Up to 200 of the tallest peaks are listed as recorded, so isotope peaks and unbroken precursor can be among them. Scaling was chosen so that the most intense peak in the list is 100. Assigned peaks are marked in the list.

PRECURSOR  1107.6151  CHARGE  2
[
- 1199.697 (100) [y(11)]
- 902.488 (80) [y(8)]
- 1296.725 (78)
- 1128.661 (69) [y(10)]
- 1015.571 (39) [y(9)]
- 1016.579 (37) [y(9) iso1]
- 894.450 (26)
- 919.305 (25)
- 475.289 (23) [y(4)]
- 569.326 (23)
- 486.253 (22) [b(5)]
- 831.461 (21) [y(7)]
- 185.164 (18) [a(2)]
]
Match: VLTGDLDTSLALLAENLTINK
Probability correct: 90%
Modifications: none | Calculated monoisotopic mass: 2213.2155 Da | Precursor error: +0.1 ppm | Matched intensity: 73% | Backbone bonds with an ion: 7 of 20 | Precursor neutral mass: 2213.216 Da | Residues whose order the peaks leave open: V1-D5, L6-L10, E15-L17, T18-K21

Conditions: Source organism: Nezara viridula. Digestion: trypsin. Run on Q Exactive Plus.